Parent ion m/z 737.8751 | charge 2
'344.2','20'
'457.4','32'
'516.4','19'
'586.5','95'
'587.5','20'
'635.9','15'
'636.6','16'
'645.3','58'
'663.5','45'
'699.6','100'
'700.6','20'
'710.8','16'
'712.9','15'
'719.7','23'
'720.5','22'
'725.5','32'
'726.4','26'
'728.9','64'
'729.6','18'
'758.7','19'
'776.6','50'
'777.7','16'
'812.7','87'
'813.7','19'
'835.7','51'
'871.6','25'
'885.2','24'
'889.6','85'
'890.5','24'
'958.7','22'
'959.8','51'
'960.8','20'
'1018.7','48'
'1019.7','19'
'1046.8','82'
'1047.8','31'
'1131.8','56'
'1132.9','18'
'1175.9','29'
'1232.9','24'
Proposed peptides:
1) GELESFLIEITSH (firm, 99%)
Modified residues: none | Chemical formula: C66H103N15O23 | Calculated mass: 1473.7351 Da | Mass error: +0.4 ppm | Share of listed intensity explained: 81% | Bonds covered: 10 of 12 | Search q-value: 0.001 | Protein: 6-phosphogluconate dehydrogenase, decarboxylating (SELMODRAFT_168478, D8R545) | Residues whose order the peaks leave open: G1-E2, S12-H13
Assignments:
344.2 → y3
457.4 → y4
586.5 → y5
699.6 → y6
812.7 → y7
959.8 → y8
1046.8 → y9
1175.9 → y10
645.3 → y11^2
516.4 → b5
663.5 → b6
776.6 → b7
889.6 → b8
1018.7 → b9
1131.8 → b10
1232.9 → b11
758.7 → b7-H2O
871.6 → b8-H2O
728.9 → precursor-H2O^2
587.5 → y5 M+1
700.6 → y6 M+1
777.7 → b7 M+1
813.7 → y7 M+1
890.5 → b8 M+1
960.8 → y8 M+1
1019.7 → b9 M+1
1047.8 → y9 M+1
1132.9 → b10 M+1

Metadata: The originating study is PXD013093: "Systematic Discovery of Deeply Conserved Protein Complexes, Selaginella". The sample material stems from Selaginella moellendorffii. Recorded for this sample: run type: fraction series; material: green tissue; extract: native protein extract, size exclusion chromatography; fraction: SEC fraction 23. enzyme=trypsin. Spectrometer: Orbitrap Fusion Lumos. Low-resolution MS/MS; allow 0.5 m/z on fragment masses.